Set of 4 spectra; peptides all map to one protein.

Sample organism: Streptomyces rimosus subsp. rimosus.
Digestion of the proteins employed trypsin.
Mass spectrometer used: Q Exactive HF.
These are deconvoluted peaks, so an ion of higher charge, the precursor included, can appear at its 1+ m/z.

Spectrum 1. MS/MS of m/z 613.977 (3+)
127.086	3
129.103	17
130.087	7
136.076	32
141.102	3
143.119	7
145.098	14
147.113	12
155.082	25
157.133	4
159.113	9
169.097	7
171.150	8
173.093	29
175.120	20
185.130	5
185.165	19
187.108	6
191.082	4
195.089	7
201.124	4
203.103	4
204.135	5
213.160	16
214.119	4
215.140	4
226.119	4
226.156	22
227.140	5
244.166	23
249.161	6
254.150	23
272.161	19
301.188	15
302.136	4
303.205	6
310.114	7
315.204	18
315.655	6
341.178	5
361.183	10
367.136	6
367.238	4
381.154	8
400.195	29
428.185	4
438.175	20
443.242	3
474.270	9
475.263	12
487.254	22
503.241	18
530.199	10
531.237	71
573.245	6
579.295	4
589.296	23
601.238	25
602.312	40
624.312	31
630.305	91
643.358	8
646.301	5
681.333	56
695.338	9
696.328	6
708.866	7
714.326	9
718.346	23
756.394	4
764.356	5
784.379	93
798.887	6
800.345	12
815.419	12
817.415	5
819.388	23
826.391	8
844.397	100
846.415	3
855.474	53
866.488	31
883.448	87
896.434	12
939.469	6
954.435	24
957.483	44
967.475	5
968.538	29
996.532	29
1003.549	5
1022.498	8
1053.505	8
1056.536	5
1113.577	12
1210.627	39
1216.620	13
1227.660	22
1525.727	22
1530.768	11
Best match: RENMVPGVIYGHGDAPK, probability 99%
What each peak is: 127.086 (internal PG-CO), 129.103 (y1-H2O), 130.087 (y1-NH3), 136.076 (Y immonium), 141.102 (internal AP-CO), 147.113 (y1), 155.082 (internal PG), 169.097 (internal AP), 185.165 (internal VI-CO), 195.089 (internal GH), 213.160 (internal VI), 226.156 (y2-H2O), 227.140 (y2-NH3), 244.166 (y2), 254.150 (internal VPG), 310.114 (internal HGD), 315.204 (y3), 315.655 (b5^2), 367.136 (internal GHGD), 367.238 (internal PGVI), 381.154 (internal HGDA), 400.195 (b3), 487.254 (y5), 503.241 (a4), 531.237 (b4), 602.312 (a5), 624.312 (y6), 630.305 (b5), 681.333 (y7), 784.379 (b7), 798.887 (b15^2), 826.391 (y8-H2O), 844.397 (y8), 883.448 (b8), 939.469 (y9-H2O), 957.483 (y9), 968.538 (a9), 996.532 (b9), 1113.577 (y11), 1210.627 (y12), 1216.620 (b11), 1525.727 (b14)

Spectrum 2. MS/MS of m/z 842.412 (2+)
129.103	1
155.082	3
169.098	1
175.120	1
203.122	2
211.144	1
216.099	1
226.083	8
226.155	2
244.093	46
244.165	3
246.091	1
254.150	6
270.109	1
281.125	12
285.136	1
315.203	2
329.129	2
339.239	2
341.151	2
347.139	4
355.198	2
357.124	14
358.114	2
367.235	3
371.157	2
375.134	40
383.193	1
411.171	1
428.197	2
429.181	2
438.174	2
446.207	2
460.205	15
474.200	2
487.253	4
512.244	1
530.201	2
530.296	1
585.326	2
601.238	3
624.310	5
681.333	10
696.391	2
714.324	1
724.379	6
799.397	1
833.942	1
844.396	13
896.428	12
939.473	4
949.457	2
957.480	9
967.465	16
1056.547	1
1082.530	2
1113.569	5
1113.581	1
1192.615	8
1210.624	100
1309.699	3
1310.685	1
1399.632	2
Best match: ENMVPGVIYGHGDAPK, probability 99%
What each peak is: 129.103 (y1-H2O), 155.082 (internal PG), 169.098 (internal AP), 216.099 (a2), 226.083 (b2-H2O), 226.155 (y2-H2O), 244.093 (b2), 244.165 (y2), 246.091 (internal NM), 254.150 (internal VPG), 315.203 (y3), 347.139 (a3), 357.124 (b3-H2O), 367.235 (internal PGVI), 375.134 (b3), 446.207 (a4), 474.200 (b4), 487.253 (y5), 530.296 (internal PGVIY), 624.310 (y6), 681.333 (y7), 844.396 (y8), 939.473 (y9-H2O), 957.480 (y9), 1056.547 (y10), 1113.569 (y11), 1192.615 (y12-H2O), 1210.624 (y12), 1309.699 (y13)

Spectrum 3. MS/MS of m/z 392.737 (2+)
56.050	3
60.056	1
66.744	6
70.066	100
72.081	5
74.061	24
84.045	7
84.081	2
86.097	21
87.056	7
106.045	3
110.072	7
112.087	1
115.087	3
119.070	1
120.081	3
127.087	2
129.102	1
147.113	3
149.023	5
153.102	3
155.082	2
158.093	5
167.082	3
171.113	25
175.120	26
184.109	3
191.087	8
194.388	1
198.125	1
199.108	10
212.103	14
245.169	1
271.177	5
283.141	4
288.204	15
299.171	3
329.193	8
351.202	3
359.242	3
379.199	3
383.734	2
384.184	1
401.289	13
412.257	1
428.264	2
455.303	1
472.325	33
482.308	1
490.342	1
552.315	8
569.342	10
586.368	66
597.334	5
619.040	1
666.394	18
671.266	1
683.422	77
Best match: TPNALIR, probability 99%
What each peak is: 70.066 (P immonium), 74.061 (a1), 86.097 (L/I immonium), 87.056 (N immonium), 112.087 (R-NH3 immonium), 158.093 (y1-NH3), 171.113 (a2), 175.120 (y1), 184.109 (internal PN-CO), 199.108 (b2), 212.103 (internal PN), 271.177 (y2-NH3), 283.141 (internal PNA), 288.204 (y2), 299.171 (internal NAL), 383.734 (precursor-H2O^2), 401.289 (y3), 412.257 (internal NALI), 455.303 (y4-NH3), 472.325 (y4), 569.342 (y5-NH3), 586.368 (y5), 666.394 (y6-NH3), 683.422 (y6)

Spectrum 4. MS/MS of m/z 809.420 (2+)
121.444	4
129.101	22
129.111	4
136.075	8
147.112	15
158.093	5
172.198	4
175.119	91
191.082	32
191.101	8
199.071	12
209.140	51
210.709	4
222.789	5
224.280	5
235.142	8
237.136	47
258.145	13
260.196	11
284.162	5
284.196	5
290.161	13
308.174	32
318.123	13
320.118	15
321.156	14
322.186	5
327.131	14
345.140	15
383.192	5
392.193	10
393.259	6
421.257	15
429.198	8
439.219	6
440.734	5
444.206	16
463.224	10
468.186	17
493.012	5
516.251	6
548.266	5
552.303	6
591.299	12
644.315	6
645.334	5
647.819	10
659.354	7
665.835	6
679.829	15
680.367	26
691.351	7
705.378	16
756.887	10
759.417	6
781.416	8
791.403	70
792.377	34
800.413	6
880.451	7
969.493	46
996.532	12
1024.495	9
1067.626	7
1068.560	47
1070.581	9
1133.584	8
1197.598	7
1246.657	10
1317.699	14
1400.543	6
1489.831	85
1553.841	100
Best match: HVAIHNHALM[Oxidation]M[Oxidation]ALK, probability 99%
What each peak is: 129.101 (y1-H2O), 147.112 (y1), 209.140 (a2), 237.136 (b2), 260.196 (y2), 284.196 (internal VAI), 290.161 (b3-H2O), 308.174 (b3), 322.186 (internal AIH), 421.257 (b4), 440.734 (b8^2), 644.315 (b11^2), 679.829 (b12^2), 691.351 (y12^2), 791.403 (b7-H2O), 792.377 (b7-NH3), 800.413 (precursor-H2O^2), 880.451 (b8), 996.532 (y9-CH4SO), 1197.598 (y10)

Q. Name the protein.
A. Large ribosomal subunit protein bL25 (rplY, A0ABY3Z4S0).

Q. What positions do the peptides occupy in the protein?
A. RENMVPGVIYGHGDAPK (24-40), ENMVPGVIYGHGDAPK (25-40), HVAIHNHALMMALK (41-54), TPNALIR (55-61).

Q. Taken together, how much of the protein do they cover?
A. The sequence coverage is 38 of 194 residues, equal to 20%.